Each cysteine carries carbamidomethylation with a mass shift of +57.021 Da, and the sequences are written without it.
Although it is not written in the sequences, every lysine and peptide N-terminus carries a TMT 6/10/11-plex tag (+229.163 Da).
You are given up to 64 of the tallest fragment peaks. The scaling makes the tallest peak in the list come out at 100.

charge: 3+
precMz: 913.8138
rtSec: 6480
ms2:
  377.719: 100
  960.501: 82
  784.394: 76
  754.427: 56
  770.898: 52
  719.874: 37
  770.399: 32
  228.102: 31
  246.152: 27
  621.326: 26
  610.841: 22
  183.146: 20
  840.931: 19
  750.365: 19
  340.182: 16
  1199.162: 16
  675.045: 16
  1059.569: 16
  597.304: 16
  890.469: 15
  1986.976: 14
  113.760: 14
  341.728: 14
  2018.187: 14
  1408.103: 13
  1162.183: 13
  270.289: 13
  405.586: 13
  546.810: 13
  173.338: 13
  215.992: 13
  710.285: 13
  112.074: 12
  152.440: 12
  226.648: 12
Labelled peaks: 246.15 y(2)+; 621.33 y(5)+; 750.37 y(6)+; 960.50 y(8)+; 1059.57 y(9)+; 754.43 b(5)+; 377.72 b(5)++; 546.81 b(8)++; 610.84 b(9)++; 719.87 b(10)++; 784.39 b(11)++; 840.93 b(12)++; 890.47 b(13)++; 340.18 internal-PIE
Candidates:
- GVRPDPLQQW(diox)ELVPIEVFEAR: 40%
Observed mass: 2738.420 Da

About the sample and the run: Source species: Mus musculus. Sample details: run type: fraction series; material: striatum; mixed conditions: vehicle + L-dopa and sitagliptin + L-dopa; fraction: fraction 05. enzyme=trypsin. MS instrument: Orbitrap Exploris 240 | fragmentation: HCD.